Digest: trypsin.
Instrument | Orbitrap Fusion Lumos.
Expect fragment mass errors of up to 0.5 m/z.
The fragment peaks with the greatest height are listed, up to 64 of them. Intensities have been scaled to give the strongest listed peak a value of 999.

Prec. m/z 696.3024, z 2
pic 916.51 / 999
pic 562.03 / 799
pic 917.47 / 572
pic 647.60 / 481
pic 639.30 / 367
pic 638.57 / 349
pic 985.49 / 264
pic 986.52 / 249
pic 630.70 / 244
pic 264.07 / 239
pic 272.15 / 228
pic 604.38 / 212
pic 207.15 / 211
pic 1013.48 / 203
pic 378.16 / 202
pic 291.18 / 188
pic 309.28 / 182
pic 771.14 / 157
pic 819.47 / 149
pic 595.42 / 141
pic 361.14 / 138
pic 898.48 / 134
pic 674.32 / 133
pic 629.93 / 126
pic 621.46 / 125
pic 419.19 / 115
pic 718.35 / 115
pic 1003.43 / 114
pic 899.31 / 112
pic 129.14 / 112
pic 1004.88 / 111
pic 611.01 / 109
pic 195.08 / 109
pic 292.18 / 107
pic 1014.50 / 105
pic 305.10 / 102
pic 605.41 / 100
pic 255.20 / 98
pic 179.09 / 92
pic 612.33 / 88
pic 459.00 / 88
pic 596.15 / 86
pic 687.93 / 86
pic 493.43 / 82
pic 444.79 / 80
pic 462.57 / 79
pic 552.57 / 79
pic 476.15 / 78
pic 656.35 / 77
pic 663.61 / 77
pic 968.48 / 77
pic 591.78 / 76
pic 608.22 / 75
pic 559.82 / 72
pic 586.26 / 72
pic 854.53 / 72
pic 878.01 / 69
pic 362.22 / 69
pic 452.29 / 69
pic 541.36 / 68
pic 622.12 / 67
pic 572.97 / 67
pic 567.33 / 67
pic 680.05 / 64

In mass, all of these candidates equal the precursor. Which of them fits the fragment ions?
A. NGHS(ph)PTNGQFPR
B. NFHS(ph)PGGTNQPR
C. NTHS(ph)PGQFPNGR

A
Matching the b and y ions to the spectrum gives 13 for A, 4 for B and 3 for C.

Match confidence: 99%
Peak labels: 255.20 y2-NH3, 272.15 y2, 291.18 b3-H2O, 309.28 b3, 378.16 b4-H3PO4, 419.19 y3, 459.00 y8++, 476.15 b4, 493.43 y9-H3PO4++, 562.03 y10-H3PO4++, 604.38 y5, 605.41 y5 isotope, 611.01 y10++, 639.30 y11++, 647.60 p-H3PO4++, 656.35 b6-H2O, 674.32 b6, 718.35 y6, 819.47 y7, 898.48 y8-H2O, 916.51 y8, 917.47 y8 isotope, 985.49 y9-H3PO4